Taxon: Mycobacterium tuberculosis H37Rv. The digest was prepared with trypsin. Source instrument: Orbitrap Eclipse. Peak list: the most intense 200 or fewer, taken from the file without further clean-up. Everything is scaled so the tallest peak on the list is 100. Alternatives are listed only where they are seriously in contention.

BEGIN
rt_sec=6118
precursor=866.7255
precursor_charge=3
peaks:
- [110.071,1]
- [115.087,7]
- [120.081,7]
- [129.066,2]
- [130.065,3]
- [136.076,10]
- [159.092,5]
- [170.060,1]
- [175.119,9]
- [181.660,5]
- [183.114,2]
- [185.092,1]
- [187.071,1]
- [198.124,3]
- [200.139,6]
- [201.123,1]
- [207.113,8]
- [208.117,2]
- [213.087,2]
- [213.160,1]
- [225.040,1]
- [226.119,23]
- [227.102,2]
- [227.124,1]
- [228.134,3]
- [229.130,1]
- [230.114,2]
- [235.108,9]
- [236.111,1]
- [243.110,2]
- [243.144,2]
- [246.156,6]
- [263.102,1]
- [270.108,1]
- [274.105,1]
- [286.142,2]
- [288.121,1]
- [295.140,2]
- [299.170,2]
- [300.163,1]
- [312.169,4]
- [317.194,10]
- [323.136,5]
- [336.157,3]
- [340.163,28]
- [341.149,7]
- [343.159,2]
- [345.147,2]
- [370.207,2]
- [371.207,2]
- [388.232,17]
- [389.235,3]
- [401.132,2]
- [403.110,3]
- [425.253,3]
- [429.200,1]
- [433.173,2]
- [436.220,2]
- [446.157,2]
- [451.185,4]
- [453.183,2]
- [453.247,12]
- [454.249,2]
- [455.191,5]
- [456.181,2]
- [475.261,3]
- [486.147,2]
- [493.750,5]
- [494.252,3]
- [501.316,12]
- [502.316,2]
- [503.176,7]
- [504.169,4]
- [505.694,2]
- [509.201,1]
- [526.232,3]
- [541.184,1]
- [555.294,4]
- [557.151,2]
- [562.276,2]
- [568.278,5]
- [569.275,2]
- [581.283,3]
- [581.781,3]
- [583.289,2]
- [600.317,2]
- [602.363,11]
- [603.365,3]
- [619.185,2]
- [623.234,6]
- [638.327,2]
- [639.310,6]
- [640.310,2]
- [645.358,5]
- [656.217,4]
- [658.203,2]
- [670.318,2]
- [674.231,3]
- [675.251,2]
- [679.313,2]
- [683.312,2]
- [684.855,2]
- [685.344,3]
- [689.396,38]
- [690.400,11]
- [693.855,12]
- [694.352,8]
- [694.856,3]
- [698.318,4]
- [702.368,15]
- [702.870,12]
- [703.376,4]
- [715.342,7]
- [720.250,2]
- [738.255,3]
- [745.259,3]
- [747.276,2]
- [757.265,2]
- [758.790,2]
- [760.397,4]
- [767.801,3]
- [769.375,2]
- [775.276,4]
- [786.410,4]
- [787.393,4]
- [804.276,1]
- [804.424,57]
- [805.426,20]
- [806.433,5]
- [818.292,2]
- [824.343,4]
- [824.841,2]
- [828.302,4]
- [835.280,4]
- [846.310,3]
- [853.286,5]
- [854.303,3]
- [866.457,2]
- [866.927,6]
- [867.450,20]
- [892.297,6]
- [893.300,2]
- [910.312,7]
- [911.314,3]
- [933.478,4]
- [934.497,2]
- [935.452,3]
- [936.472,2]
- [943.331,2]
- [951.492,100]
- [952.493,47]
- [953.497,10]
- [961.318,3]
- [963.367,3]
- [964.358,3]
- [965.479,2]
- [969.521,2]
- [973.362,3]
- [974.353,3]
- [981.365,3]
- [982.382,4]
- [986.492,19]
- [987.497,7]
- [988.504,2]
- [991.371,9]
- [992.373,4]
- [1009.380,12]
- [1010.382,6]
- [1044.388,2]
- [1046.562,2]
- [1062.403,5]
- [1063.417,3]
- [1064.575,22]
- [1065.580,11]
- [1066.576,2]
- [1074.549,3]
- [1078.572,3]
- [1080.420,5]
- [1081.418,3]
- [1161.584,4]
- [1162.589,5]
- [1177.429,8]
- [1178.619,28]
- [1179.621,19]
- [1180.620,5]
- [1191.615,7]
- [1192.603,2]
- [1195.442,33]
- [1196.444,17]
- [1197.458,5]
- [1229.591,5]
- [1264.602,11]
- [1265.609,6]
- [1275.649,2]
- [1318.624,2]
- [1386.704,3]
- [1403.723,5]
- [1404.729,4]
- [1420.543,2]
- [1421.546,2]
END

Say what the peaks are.
175.119 (y1 +R), 246.156 (y2 +A), 317.194 (y3 +A), 388.232 (y4 +A), 501.316 (y5 +L), 602.363 (y6 +T), 689.396 (y7 +S), 804.424 (y8 +D), 951.492 (y9 +F), 1064.575 (y10 +L), 1178.619 (y11 +N), 1403.723 (y13 +PQ), 702.368 (y13++), 235.108 (b2 +YA), 336.157 (b3 +T), 451.185 (b4 +D), 623.234 (b6 +GD), 738.255 (b7 +D), 853.286 (b8 +D), 910.312 (b9 +G), 1009.380 (b10 +V), 1080.420 (b11 +A), 1195.442 (b12 +D), 1420.543 (b14 +PQ), 229.130 (y2-NH3), 786.410 (y8-H2O), 787.393 (y8-NH3), 933.478 (y9-H2O), 1046.562 (y10-H2O), 1161.584 (y11-NH3), 1386.704 (y13-NH3), 693.855 (y13-NH3++), 433.173 (b4-H2O), 720.250 (b7-H2O), 835.280 (b8-H2O), 892.297 (b9-H2O), 991.371 (b10-H2O), 1062.403 (b11-H2O), 1177.429 (b12-H2O), 207.113 (a2), 185.092 (internal DP-CO), 187.071 (internal AD), 198.124 (internal PQ-CO), 200.139 (internal NL-CO), 213.087 (internal DP), 226.119 (internal PQ), 228.134 (internal NL), 243.110 (internal QN), 263.102 (internal FD), 270.108 (internal ATD-H2O), 274.105 (internal TDG), 286.142 (internal VAD), 288.121 (internal ATD), 340.163 (internal PQN), 341.149 (internal DPQ), 343.159 (internal DGVA), 403.110 (internal DGDD), 453.247 (internal PQNL), 455.191 (internal DPQN), 600.317 (internal PQNLF), 715.342 (internal PQNLFD), 120.081 (imm F), 136.076 (imm Y), 208.117 (a2 iso1), 227.124 (internal PQ iso1), 236.111 (b2 iso1), 389.235 (y4 iso1), 454.249 (internal PQNL iso1), 502.316 (y5 iso1), 603.365 (y6 iso1), 690.400 (y7 iso1), 694.352 (y13-NH3++ iso1), 694.856 (y13-NH3++ iso2), 702.870 (y13++ iso1), 703.376 (y13++ iso2), 805.426 (y8 iso1), 806.433 (y8 iso2), 893.300 (b9-H2O iso1), 911.314 (b9 iso1), 952.493 (y9 iso1), 953.497 (y9 iso2), 992.373 (b10-H2O iso1), 1010.382 (b10 iso1), 1065.580 (y10 iso1), 1066.576 (y10 iso2), 1081.418 (b11 iso1), 1162.589 (y11-NH3 iso1), 1179.621 (y11 iso1), 1180.620 (y11 iso2), 1196.444 (b12 iso1), 1404.729 (y13 iso1), 1421.546 (b14 iso1)

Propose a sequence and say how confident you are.
YATDGDDDGVADPQNLFDSTLAAAR, firm, 99%

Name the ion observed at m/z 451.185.
m/z 451.185: b4, the first 4 residues (YATD), charge 1+.

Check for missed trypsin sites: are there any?
There are none.

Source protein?
Possible membrane protein (Rv1230c, O86313), residues 211 to 235.